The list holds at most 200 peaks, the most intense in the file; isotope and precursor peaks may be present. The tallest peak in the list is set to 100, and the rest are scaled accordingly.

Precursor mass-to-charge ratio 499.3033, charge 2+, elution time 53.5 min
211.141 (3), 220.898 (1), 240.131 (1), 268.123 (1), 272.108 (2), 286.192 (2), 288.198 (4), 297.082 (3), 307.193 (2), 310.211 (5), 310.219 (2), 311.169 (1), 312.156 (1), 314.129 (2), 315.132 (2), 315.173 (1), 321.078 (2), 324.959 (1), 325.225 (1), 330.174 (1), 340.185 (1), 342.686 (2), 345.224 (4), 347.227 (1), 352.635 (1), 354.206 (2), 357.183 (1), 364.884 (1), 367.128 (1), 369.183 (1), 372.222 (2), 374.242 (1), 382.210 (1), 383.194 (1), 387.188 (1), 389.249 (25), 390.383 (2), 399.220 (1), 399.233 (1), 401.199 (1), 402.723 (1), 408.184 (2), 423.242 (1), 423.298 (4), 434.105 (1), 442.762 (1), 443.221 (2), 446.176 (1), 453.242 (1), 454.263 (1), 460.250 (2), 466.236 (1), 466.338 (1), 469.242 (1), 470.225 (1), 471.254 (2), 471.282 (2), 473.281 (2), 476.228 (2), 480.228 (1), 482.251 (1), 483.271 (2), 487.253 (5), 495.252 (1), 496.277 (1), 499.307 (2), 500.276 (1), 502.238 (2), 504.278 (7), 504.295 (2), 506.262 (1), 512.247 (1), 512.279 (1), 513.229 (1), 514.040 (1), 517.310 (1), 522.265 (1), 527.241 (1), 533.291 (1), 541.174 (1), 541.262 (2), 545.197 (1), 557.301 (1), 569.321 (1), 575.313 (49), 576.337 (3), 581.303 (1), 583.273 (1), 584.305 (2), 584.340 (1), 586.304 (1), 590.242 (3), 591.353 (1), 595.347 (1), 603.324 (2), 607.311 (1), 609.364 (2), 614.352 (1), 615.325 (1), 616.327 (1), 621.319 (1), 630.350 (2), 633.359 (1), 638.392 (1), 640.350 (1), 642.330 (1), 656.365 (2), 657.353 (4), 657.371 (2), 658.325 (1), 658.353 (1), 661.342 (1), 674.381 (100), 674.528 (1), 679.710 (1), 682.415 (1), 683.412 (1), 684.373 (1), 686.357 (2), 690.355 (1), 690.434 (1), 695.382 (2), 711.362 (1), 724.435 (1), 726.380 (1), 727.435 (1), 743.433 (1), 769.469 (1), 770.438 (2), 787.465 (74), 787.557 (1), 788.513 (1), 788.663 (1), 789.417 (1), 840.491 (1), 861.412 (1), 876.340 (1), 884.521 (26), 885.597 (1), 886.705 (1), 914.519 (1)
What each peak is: 288.198: y2, 389.249: y3, 504.278: y4, 575.313: y5, 674.381: y6, 787.465: y7, 884.521: y8, 442.762: y8 2+, 211.141: b2, 423.298: b4, 609.364: b6, 372.222: y3-NH3, 487.253: y4-NH3, 557.301: y5-H2O, 656.365: y6-H2O, 657.353: y6-NH3, 769.469: y7-H2O, 770.438: y7-NH3, 591.353: b6-H2O, 499.307: parent 2+, 310.211: PLV internal, 387.188: VADT internal, 399.220: LVAD internal, 401.199: ADTL internal, 496.277: PLVAD internal, 657.371: y6-H2O M+1, 658.353: y6-NH3 M+1
Best candidate: IPLVADTLR
Confidence: 0.99
Elemental formula: C45H80N12O13 | Share of listed intensity explained: 70% | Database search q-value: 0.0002 | Residues the ladder does not order: L8-R9

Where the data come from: Protease for the digest: trypsin. Instrument used: timsTOF Pro.